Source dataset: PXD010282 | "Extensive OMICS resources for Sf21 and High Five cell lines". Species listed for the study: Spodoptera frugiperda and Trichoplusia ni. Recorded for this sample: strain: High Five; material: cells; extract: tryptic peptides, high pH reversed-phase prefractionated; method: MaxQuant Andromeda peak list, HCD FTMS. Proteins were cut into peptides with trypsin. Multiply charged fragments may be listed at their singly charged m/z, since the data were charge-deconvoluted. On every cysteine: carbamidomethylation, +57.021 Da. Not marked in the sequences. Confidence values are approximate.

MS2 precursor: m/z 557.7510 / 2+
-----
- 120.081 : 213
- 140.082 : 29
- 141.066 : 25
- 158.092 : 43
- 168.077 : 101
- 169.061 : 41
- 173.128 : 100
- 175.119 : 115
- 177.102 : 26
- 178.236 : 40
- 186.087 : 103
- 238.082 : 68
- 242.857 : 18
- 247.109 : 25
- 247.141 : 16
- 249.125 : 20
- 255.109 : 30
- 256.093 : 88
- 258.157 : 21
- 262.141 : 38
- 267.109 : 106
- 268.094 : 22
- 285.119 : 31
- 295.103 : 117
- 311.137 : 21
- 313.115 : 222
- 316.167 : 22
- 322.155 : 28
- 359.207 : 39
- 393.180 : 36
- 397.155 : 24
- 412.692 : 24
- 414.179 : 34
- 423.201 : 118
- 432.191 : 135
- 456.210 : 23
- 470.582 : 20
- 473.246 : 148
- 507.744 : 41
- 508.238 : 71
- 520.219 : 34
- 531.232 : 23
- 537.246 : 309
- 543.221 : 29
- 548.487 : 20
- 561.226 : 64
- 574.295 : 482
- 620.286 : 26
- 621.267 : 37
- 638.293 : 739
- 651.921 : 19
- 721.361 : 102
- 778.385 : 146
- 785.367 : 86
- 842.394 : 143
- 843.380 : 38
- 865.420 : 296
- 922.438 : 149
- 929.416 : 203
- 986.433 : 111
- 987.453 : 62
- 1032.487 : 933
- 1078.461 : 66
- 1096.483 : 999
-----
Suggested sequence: QGSGFTNTM[Oxidation]R
P(correct): 0.99
Other candidates: nothing close
Mods: oxidation on M9; Formula: C44H71N15O17S; Calculated monoisotopic mass: 1113.4873 Da; Backbone bonds with an ion: 9 of 9; Order not fixed by the main ion series: none
Annotated peaks: y1 (175.119), y2 (322.155), y3 (423.201), y4 (537.246), y5 (638.293), y6 (785.367), y6^2 (393.180), y7 (842.394), y8 (929.416), y9 (986.433), b2 (186.087), y2-CH4SO (258.157), y3-CH4SO (359.207), y4-CH4SO (473.246), y4-NH3 (520.219), y5-CH4SO (574.295), y5-H2O (620.286), y5-NH3 (621.267), y5-NH3^2 (311.137), y6-CH4SO (721.361), y7-CH4SO (778.385), y7-H2O^2 (412.692), y8-CH4SO (865.420), y8-H2O^2 (456.210), y9-CH4SO (922.438), b2-H2O (168.077), b2-NH3 (169.061), b3-H2O (255.109), b3-NH3 (256.093), b4-NH3 (313.115), b6-NH3 (561.226), a2 (158.092), imm. F (120.081)